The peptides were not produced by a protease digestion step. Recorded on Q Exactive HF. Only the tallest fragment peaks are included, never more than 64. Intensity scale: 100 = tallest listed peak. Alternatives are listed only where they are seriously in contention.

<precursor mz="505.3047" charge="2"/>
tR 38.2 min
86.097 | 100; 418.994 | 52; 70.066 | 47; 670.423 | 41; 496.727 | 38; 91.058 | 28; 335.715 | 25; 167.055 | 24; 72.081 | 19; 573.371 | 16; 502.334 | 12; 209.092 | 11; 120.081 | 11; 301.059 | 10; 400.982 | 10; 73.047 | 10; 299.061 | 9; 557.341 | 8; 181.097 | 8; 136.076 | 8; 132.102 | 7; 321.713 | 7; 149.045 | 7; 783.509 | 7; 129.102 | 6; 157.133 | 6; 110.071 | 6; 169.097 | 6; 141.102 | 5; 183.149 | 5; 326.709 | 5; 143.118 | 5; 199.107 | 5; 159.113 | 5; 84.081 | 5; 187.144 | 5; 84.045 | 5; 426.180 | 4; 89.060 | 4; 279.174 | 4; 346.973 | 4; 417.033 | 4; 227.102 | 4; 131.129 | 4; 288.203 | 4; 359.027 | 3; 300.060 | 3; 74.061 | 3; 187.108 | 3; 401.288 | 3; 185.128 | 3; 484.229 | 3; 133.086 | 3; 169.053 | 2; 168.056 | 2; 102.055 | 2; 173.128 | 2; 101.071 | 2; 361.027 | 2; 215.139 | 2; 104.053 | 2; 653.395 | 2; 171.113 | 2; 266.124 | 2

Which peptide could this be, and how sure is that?
EPLPATLRI - 99%

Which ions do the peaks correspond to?
imm. P at 70.07 | imm. T at 74.06 | imm. E-H2O at 84.05 | imm. L/I at 86.10 | a1 at 102.06 | y1 at 132.10 | internal-PA-CO at 141.10 | internal-PA at 169.10 | internal-TL-CO at 187.14 | a2 at 199.11 | b2-H2O at 209.09 | internal-TL at 215.14 | b2 at 227.10 | y2 at 288.20 | y6-H2O++ at 326.71 | y6++ at 335.72 | y3 at 401.29 | y4 at 502.33 | y5 at 573.37 | y6-NH3 at 653.40 | y6 at 670.42 | y7 at 783.51

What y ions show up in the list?
y1, y2, y3, y4, y5, y6 and y7.

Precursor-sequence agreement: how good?
By calculation the m/z is 505.3057, which means an error of -1.9 ppm.

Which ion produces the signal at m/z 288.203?
Ion y2 is the peak at m/z 288.203: the last 2 residues (RI), charge 1+.

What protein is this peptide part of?
RNA cytosine C(5)-methyltransferase NSUN2 (NSUN2, Q08J23), residues 72 to 80.